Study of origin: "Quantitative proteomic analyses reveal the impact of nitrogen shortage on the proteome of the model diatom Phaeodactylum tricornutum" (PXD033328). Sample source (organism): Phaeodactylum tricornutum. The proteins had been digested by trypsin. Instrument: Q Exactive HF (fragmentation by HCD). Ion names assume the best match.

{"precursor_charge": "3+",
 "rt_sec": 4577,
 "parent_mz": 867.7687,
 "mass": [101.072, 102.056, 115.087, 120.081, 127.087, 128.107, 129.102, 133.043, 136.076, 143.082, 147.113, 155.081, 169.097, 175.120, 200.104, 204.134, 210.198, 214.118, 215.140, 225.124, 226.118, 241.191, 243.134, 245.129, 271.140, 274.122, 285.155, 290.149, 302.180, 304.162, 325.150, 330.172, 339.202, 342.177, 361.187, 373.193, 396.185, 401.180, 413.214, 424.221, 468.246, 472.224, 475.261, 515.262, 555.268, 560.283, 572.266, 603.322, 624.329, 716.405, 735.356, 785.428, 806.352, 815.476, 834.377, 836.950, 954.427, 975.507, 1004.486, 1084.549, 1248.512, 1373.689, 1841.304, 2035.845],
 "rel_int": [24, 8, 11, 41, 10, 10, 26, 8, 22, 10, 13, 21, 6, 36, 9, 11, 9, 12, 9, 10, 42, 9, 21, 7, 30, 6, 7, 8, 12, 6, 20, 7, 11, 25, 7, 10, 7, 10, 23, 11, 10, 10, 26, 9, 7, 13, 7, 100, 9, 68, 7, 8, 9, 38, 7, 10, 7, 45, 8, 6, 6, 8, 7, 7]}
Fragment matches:
mz,ion
175.12,y1
475.26,y5
603.32,y7
716.41,y8
815.48,y9
975.51,y10
1373.69,y15
143.08,b2
271.14,b3
342.18,b4
413.21,b5
560.28,b6
325.15,b4-NH3
396.19,b5-NH3
115.09,a2
200.10,internal AQ
215.14,internal LE-CO
225.12,internal LE-H2O
226.12,internal PQ
243.13,internal LE
245.13,internal FP
274.12,internal LC[+57.0215]
285.16,internal GNL
290.15,internal AAF
339.20,internal PQL
373.19,internal LC[+57.0215]V
468.25,internal PQLE
101.07,imm Q
102.06,imm E
120.08,imm F
133.04,imm C(cam)
Peptide matches:
- AAQAAFPQLESNGGGNLC[+57.0215]VIGAGAATR	high
Formula: C109H177N35O37S
Error: +3.0 ppm
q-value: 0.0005
Precursor neutral mass: 2600.284 Da